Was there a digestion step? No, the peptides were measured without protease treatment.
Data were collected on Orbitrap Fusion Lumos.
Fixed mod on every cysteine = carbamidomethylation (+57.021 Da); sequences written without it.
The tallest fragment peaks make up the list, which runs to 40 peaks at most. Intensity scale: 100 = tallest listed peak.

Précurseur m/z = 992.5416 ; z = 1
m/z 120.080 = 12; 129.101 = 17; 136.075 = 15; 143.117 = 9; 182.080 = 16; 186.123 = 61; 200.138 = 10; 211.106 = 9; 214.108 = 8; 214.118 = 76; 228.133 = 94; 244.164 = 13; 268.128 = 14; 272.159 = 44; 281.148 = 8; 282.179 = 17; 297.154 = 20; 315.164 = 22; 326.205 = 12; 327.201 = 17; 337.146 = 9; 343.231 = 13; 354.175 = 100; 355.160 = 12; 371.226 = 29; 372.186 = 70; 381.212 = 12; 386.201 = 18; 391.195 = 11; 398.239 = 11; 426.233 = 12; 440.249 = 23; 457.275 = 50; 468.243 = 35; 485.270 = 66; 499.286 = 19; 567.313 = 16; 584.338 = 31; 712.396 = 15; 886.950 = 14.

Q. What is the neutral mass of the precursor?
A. First m/z − 1.00728, then × 1: 991.534 Da.

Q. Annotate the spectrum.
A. 136.075 [Y immonium], 182.080 [y1], 186.123 [a2], 200.138 [int(VQ-CO)], 214.118 [b2], 228.133 [int(VQ)], 272.159 [int(TGI)], 281.148 [y2], 315.164 [b3], 327.201 [int(VQV)], 354.175 [b4-H2O], 355.160 [b4-NH3], 371.226 [int(VTGI)], 372.186 [b4], 391.195 [y3-H2O], 398.239 [int(GIVQ)], 457.275 [a5], 468.243 [b5-NH3], 485.270 [b5], 567.313 [b6-NH3], 584.338 [b6], 712.396 [b7]

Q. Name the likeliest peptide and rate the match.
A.
- NVTGIVQVY (prob. 99%)